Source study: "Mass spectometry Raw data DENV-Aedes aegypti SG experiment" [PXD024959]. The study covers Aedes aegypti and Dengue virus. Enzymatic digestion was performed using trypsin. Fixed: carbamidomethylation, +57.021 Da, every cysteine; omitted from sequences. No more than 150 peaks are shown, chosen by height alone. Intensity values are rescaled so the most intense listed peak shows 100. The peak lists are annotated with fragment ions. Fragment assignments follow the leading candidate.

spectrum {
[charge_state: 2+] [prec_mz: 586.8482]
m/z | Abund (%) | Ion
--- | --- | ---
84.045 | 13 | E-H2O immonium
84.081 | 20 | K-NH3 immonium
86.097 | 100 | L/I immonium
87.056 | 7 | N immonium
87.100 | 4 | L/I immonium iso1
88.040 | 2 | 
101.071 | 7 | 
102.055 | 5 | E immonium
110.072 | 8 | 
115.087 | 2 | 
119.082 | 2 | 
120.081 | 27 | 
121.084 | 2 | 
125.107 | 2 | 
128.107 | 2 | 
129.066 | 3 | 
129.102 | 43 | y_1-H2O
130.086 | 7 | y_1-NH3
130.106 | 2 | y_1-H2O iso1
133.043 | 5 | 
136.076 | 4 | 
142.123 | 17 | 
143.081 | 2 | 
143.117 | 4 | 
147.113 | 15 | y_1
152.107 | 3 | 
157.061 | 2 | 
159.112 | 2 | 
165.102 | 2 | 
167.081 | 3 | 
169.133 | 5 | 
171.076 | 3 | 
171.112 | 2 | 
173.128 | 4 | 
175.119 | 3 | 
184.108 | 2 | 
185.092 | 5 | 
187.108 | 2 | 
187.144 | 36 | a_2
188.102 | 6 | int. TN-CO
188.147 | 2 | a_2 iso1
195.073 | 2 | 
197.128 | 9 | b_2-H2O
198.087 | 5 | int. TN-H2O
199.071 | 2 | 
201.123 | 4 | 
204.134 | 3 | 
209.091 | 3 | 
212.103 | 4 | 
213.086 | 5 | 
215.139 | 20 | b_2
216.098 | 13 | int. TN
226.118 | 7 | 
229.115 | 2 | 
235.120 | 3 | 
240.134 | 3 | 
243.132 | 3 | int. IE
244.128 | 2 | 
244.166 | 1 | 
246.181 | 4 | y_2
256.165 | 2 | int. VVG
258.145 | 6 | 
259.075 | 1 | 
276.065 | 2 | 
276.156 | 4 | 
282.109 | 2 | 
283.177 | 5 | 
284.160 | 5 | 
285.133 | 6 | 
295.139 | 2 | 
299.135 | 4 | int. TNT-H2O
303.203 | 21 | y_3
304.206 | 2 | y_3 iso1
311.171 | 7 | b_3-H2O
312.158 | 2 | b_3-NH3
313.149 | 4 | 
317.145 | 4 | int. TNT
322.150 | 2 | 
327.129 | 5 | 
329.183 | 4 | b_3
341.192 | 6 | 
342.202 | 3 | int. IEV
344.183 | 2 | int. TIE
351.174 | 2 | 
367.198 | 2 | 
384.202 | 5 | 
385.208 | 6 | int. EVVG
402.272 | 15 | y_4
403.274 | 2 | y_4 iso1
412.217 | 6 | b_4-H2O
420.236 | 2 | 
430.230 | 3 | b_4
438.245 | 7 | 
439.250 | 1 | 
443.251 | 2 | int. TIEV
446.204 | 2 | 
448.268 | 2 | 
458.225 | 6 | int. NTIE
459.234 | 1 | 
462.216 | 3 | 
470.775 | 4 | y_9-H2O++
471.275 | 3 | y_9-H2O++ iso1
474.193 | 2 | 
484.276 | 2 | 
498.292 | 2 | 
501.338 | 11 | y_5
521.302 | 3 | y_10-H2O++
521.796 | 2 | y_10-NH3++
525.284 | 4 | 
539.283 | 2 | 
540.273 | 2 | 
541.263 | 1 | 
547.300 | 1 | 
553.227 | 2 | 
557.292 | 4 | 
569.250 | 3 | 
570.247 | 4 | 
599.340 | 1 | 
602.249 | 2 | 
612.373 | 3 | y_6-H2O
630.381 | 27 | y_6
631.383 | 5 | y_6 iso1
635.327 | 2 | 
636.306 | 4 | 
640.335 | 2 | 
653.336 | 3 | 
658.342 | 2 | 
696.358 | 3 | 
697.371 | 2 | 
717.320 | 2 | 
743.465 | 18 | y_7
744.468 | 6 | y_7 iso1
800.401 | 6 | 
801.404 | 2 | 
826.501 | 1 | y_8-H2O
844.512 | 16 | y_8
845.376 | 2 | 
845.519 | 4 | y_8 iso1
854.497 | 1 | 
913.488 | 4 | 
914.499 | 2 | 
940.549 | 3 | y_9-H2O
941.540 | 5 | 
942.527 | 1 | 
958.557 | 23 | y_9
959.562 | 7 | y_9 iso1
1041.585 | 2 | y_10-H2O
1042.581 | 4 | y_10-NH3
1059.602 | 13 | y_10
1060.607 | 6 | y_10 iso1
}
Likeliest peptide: ITNTIEVVGVK, 0.99
Modifications: none | Formula: C52H93N13O17 | Calculated monoisotopic mass: 1171.6812 Da | Error: +0.5 ppm | Backbone bonds with an ion: 10 of 10 | Taxon: Aedes aegypti | Precursor neutral mass: 1171.682 Da